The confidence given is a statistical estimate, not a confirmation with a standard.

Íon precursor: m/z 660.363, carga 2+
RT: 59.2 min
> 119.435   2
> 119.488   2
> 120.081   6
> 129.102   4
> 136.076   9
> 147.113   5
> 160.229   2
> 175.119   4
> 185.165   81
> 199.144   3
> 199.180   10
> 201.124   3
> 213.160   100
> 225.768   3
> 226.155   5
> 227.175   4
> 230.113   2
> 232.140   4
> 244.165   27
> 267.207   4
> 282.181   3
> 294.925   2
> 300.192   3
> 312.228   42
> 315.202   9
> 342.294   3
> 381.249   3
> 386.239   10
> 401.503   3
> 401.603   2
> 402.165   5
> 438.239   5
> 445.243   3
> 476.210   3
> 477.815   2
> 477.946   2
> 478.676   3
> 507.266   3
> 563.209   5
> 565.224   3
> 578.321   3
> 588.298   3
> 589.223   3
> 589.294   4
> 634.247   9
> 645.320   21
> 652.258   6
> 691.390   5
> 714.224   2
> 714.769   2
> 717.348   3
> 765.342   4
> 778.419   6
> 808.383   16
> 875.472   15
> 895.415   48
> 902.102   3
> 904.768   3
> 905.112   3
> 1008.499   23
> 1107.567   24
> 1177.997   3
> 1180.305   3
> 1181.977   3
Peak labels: 147.11 [y1 +K], 244.17 [y2 +P], 315.20 [y3 +A], 386.24 [y4 +A], 588.30 [y6 +SD], 645.32 [y7 +G], 808.38 [y8 +Y], 895.42 [y9 +S], 1008.50 [y10 +I], 1107.57 [y11 +V], 213.16 [b2 +IV], 312.23 [b3 +V], 129.10 [y1-H2O], 226.16 [y2-H2O], 185.17 [a2], 199.14 [int. VV], 201.12 [int. IS], 282.18 [int. VIS-H2O], 300.19 [int. VIS], 136.08 [immonium Y]
Peptide matches:
- IVVISYGSDAAPK, 0.99
Modified residues: none
Elemental formula: C60H98N14O19
Calculated monoisotopic mass: 1318.7133 Da
Matched intensity: 72%
Bond coverage: 10 of 12
Species: Phaffia rhodozyma
Measured neutral mass: 1318.711 Da

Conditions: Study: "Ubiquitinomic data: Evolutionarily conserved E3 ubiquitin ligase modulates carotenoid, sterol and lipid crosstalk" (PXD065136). The sample was obtained from Phaffia rhodozyma. Recorded for this sample: strain: CBS 6938; genotype: wild type; material: cells; time: 12 h culture; extract: K-ε-GG ubiquitin remnant peptide enrichment. The proteins were cleaved with trypsin. Fragmentation by HCD; spectra measured on Q Exactive HF-X.